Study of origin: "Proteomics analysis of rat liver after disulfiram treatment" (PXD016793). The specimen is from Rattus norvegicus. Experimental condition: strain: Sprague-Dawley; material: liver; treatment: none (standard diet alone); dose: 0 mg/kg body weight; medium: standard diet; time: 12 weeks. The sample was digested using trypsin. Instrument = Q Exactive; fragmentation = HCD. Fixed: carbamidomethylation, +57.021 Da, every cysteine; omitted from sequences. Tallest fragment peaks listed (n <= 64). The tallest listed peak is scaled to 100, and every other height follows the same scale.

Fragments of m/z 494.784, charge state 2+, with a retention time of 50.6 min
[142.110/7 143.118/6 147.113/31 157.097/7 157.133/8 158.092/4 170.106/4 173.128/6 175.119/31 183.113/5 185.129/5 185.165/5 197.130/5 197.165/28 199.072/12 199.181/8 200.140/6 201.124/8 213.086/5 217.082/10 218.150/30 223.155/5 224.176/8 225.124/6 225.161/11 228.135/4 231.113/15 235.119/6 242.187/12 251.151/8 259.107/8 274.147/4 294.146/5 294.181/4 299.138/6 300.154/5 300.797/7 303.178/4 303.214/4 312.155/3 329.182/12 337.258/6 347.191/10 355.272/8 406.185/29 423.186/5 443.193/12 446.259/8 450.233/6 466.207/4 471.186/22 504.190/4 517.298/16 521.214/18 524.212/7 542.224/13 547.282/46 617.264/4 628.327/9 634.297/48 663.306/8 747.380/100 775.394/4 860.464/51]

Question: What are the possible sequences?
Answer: KLILDCAR
Est. probability: 0.99

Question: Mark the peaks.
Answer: 158.092 [y1-NH3], 175.119 [y1], 224.176 [b2-H2O], 225.161 [b2-NH3], 242.187 [b2], 337.258 [b3-H2O], 355.272 [b3], 406.185 [y3], 504.190 [y4-NH3], 521.214 [y4], 617.264 [y5-NH3], 634.297 [y5], 747.380 [y6], 860.464 [y7]

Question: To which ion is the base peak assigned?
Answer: That's y6 at m/z 747.380, in other words the last 6 residues (ILDCAR), charge 1+.

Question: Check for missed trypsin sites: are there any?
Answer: The peptide has 1, after K1.

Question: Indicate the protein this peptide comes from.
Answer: Transketolase (Tkt, P50137), residues 543 to 550.

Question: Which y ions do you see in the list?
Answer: y1, y3, y4, y5, y6 and y7.